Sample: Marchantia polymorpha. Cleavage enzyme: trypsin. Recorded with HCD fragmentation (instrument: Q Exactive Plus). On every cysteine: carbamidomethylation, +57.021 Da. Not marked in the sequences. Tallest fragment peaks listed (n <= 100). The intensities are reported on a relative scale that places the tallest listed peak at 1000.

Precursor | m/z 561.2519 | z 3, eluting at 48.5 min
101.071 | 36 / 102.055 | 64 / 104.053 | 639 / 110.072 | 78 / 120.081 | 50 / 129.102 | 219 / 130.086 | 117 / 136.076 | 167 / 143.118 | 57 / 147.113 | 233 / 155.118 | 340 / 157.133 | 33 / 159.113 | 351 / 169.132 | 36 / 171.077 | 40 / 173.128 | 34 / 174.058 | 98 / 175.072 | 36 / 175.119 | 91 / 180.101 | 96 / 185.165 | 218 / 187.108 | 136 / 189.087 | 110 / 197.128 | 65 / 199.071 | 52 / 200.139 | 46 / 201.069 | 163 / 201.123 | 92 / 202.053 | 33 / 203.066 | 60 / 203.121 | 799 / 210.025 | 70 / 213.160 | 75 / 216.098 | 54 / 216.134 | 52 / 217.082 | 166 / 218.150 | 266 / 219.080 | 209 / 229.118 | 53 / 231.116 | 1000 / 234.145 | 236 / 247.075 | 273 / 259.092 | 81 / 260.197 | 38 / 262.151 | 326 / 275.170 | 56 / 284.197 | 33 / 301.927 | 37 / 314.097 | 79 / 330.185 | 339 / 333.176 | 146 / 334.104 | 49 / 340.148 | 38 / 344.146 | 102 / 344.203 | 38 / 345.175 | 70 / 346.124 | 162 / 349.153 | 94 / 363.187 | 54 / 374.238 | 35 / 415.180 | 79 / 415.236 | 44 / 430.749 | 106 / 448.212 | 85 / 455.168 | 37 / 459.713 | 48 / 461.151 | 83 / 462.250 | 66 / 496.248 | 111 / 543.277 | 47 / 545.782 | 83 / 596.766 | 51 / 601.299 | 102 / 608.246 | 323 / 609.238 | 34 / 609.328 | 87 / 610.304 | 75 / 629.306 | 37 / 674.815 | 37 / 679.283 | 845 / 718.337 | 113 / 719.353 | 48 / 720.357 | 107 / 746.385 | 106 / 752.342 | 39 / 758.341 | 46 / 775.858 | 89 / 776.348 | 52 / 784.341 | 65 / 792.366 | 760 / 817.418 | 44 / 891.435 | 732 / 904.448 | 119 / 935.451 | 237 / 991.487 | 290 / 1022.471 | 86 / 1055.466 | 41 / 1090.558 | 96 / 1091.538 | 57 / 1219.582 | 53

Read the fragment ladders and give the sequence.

Converting the precursor at m/z 561.2519 (3+) to neutral mass gives 1680.734 Da.

From the C-terminus, the y series, with water plus one proton (19.018) as its origin:
y1 147.113: +128.095 = K
y2 234.145: +87.032 = S
y3 363.187: +129.042 = E
y4 462.250: +99.063 = V
y5 609.328: +147.078 = F
y6 746.385: +137.057 = H
y7 817.418: +71.033 = A
y8 904.448: +87.030 = S
y9 991.487: +87.039 = S
y10 1090.558: +99.071 = V
y11 1219.582: +129.024 = E
The last y ion falls 462.16 short of MH+, which corresponds to a gap (residues unknown)

b ladder (N-terminus first), start = proton (1.007):
b2 247.075: +246.068 = possibly D + M
b3 334.104: +87.029 = S

b 334.104 plus y 1219.582 differs from the neutral mass plus two protons by 129.06 = E

Result: [gap 246.068]SEEVSSAHFVESK, incomplete where a mass is shown.

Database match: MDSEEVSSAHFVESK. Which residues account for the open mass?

246.068 = MD (calculated 246.067)
Total: 1680.730 Da calculated, 1680.734 Da from the precursor.

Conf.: very high
Marked peaks:
m/z 147.113: y(1)
m/z 234.145: y(2)
m/z 363.187: y(3)
m/z 462.250: y(4)
m/z 609.328: y(5)
m/z 746.385: y(6)
m/z 817.418: y(7)
m/z 904.448: y(8)
m/z 991.487: y(9)
m/z 496.248: y(9)²⁺
m/z 1090.558: y(10)
m/z 545.782: y(10)²⁺
m/z 1219.582: y(11)
m/z 610.304: y(11)²⁺
m/z 674.815: y(12)²⁺
m/z 718.337: y(13)²⁺
m/z 775.858: y(14)²⁺
m/z 247.075: b(2)
m/z 334.104: b(3)
m/z 129.102: y(1)-H2O
m/z 130.086: y(1)-NH3
m/z 216.134: y(2)-H2O
m/z 345.175: y(3)-H2O
m/z 601.299: y(11)-H2O²⁺
m/z 219.080: a(2)
m/z 346.124: internal-SEE
m/z 461.151: internal-DSEE
m/z 102.055: imm E
m/z 104.053: imm M
m/z 110.072: imm H
m/z 120.081: imm F
Probably mixed in: VMVIACADSR, charge 2, m/z 561.28; its peaks: y(1) 175.119, b(2) 231.116, y(2) 262.151, b(3) 330.185, y(4) 448.212, y(5) 608.246, y(6) 679.283, y(7) 792.366, y(8) 891.435, y(9) 1022.471